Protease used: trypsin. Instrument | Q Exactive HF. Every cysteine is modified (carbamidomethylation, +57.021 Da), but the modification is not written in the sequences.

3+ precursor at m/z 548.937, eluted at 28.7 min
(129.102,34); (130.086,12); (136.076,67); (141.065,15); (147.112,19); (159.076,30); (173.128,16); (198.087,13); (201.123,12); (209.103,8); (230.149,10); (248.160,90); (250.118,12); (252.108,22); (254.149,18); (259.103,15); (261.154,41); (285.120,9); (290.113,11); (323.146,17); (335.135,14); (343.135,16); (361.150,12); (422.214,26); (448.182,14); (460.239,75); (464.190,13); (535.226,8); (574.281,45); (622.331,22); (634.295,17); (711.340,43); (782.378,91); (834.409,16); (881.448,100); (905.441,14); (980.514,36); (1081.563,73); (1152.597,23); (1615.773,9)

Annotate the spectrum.
y1-18 = 129.102, y1-17 = 130.086, Imm-Y = 136.076, b2-18 = 141.065, y1 = 147.112, b2 = 159.076, internal TV-28 = 173.128, b3-18 = 198.087, internal TV = 201.123, internal AH = 209.103, y2-18 = 230.149, y2 = 248.160, internal HN = 252.108, internal SGN = 259.103, internal AHN = 323.146, internal GNY = 335.135, internal VAHN = 422.214, y4 = 460.239, internal HNPD = 464.190, y5 = 574.281, y6 = 711.340, y7 = 782.378, y8 = 881.448, y9 = 980.514, y10 = 1081.563, y11 = 1152.597

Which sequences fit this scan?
{"ASGNYATVVAHNPDTK": "almost certain"}

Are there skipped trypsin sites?
None.